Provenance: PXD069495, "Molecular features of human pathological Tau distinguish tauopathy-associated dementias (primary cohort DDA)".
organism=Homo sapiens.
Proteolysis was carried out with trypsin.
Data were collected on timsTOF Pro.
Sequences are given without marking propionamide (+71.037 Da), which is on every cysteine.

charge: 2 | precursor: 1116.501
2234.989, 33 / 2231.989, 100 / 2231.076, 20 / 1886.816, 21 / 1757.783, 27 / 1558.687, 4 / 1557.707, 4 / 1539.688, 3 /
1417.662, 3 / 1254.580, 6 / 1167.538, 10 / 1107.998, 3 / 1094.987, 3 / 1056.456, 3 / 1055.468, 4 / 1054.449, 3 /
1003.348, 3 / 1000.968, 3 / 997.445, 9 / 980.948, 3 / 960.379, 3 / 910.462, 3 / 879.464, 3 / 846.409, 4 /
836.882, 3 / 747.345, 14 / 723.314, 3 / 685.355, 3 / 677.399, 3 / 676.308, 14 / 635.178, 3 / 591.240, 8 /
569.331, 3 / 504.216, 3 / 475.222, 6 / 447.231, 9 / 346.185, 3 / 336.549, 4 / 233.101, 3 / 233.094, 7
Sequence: TMIEPDQYSLGSYAPMSEGR (confidence 0.99)
Chemical formula: C95H146N24O34S2; Explained intensity: 68%; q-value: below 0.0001; Measured neutral mass: 2230.987 Da
Peak annotations:
m/z 233.094: b2
m/z 346.185: b3
m/z 447.231: a4
m/z 475.222: b4
m/z 591.240: int PDQYS
m/z 676.308: y6
m/z 747.345: y7
m/z 997.445: y9
m/z 1054.449: y10
m/z 1107.998: parent-NH3++
m/z 1167.538: y11
m/z 1254.580: y12
m/z 1417.662: y13
m/z 1539.688: b14-NH3
m/z 1757.783: y16
m/z 1886.816: y17
m/z 2231.989: parent